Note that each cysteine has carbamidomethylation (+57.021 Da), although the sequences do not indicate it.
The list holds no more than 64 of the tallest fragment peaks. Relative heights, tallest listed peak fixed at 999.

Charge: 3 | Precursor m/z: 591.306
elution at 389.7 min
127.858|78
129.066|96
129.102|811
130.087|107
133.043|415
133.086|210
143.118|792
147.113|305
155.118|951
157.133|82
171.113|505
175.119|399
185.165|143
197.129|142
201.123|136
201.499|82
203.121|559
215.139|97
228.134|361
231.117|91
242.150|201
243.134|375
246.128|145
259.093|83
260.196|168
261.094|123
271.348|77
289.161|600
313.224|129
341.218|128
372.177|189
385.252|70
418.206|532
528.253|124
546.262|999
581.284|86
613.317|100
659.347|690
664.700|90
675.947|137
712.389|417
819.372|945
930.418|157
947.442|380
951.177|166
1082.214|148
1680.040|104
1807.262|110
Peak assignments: 175.119 y1, 289.161 y2, 418.206 y3, 546.262 y4, 659.347 y5, 819.372 y6, 947.442 y7, 171.113 b2, 228.134 b3, 341.218 b4, 712.389 b7, 528.253 y4-H2O, 930.418 y7-NH3, 143.118 a2, 313.224 a4, 129.066 internal-AG, 215.139 internal-LE-CO, 242.150 internal-IQ, 243.134 internal-LE, 259.093 internal-EE, 372.177 internal-LEE, 133.043 imm C(cam)
Assignment: VAGILEEIQCLQENR
Match probability: 99%
PTMs: only the fixed ones | Chemical formula: C74H126N22O26S | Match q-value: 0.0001 | Source protein: Dolichyl-diphosphooligosaccharide--protein glycosyltransferase subunit 1 (TRIADDRAFT_56383, B3RXZ4) | Order not shown by the fragments: V1-A2, L5-E7

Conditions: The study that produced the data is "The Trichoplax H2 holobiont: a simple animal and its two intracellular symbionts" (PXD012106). The sample was prepared from Trichoplax sp. H2. Recorded for this sample: material: whole animals. Proteins were cut into peptides with trypsin. Fragmentation: HCD; instrument: Q Exactive.